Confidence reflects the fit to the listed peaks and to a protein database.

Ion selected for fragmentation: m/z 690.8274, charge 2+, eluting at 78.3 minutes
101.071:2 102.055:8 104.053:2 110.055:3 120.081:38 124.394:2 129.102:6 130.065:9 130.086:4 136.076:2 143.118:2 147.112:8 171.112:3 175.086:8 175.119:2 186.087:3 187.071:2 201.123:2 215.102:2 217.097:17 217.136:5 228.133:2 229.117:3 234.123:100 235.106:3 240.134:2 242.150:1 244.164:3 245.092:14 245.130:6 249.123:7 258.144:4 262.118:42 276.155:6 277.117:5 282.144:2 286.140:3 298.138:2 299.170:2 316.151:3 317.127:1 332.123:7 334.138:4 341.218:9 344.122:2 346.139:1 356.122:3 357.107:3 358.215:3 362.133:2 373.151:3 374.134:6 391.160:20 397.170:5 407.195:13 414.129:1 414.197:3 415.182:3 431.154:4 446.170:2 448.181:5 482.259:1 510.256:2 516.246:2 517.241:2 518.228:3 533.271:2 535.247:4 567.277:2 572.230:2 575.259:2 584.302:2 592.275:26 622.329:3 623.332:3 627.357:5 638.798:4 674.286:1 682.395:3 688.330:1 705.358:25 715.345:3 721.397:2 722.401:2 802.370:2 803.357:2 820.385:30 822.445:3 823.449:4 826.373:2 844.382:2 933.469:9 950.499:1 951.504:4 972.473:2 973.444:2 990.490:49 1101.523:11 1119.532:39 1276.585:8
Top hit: NFEGLDLGQMEK
Probability correct: 99%
Chemical formula: C59H93N15O21S
Calculated mass: 1379.6391 Da
Precursor mass error: +0.8 ppm
Share of listed intensity explained: 75%
Observed mass: 1379.640 Da
Residues whose order the peaks leave open: N1-F2
Peak assignments:
101.071	immonium Q
102.055	immonium E
104.053	immonium M
120.081	immonium F
129.102	y1-H2O
130.086	y1-NH3
143.118	int. GL-CO
147.112	y1
171.112	int. GL
186.087	int. GQ
187.071	int. EG
201.123	int. LD-CO
229.117	int. LD
234.123	a2
245.092	b2-NH3
249.123	int. FE-CO
258.144	y2-H2O
262.118	b2
276.155	y2
277.117	int. FE
286.140	int. GLD
299.170	int. LGQ
317.127	int. GQM
334.138	int. FEG
373.151	b3-H2O
374.134	b3-NH3
391.160	b3
407.195	y3
414.197	int. DLGQ
415.182	int. EGLD
431.154	b4-NH3
446.170	int. GQME
448.181	b4
517.241	y4-H2O
518.228	y4-NH3
535.247	y4
592.275	y5
688.330	y6-NH3
705.358	y6
802.370	y7-H2O
803.357	y7-NH3
820.385	y7
933.469	y8
972.473	y9-H2O
990.490	y9
1101.523	y10-H2O
1119.532	y10

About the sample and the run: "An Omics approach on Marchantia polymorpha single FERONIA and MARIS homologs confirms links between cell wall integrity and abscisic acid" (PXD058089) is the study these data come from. Sample source (organism): Marchantia polymorpha. Protein digestion was performed with trypsin. MS instrument: Q Exactive Plus | fragmentation: HCD.